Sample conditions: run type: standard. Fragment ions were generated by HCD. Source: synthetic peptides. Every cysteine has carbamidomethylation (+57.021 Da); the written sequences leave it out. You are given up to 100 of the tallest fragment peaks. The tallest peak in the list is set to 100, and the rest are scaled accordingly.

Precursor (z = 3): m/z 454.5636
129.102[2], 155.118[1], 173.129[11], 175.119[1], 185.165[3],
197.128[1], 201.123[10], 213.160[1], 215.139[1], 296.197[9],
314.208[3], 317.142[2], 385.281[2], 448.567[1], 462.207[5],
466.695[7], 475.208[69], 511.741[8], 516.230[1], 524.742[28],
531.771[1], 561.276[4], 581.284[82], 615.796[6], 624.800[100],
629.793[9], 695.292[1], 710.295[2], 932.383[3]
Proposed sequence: LSLVPNRSCCR
Conf.: confident
Elemental formula: C54H96N20O17S2
Theoretical neutral mass: 1360.6704 Da
Error: -1.0 ppm
Explained intensity: 90%
Bond coverage: 5 of 10
Residues whose order the peaks leave open: P5-C10
Matched peaks:
mz,ion
624.800,y10++
581.284,y9++
475.208,y7++
524.742,y8++
173.129,a2+
201.123,b2+
296.197,b3-H2O+
466.695,y7-NH3++
615.796,y10-H2O++
185.165,internal LV-CO
314.208,b3+
932.383,y7-NH3+
317.142,y2-H2O+
197.128,internal VP
516.230,y8-NH3++
213.160,internal LV
175.119,y1+